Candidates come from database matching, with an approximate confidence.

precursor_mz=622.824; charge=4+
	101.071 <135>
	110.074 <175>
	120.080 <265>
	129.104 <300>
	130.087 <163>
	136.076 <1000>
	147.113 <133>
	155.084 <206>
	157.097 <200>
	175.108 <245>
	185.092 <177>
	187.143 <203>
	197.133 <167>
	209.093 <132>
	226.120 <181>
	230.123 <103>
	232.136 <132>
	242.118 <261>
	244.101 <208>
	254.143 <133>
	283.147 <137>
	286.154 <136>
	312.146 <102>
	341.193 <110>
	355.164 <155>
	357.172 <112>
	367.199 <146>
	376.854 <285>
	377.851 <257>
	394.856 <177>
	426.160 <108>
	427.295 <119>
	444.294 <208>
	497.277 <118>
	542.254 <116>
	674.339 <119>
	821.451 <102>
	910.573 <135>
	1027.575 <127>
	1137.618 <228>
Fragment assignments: immonium Q (101.071) | immonium H (110.074) | immonium F (120.080) | y1-18 (129.104) | y1-17 (130.087) | immonium Y (136.076) | y1 (147.113) | a2 (157.097) | b2 (185.092) | y10 (1137.618)
Call: SPGVYFDQTIDKSTERPLHAVK
Estimated confidence: 60%
Other possibilities: something unlisted [40%]

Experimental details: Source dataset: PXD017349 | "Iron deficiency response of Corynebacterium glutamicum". The sample was obtained from Corynebacterium glutamicum ATCC 13032. Sample details: strain: ATCC 13032; genotype: wild type; material: cells; medium: glucose minimal medium; time: late exponential phase; treatment: regular iron; dose: 36 µM iron. The peptides come from proteins digested with trypsin. Recorded on TripleTOF 6600.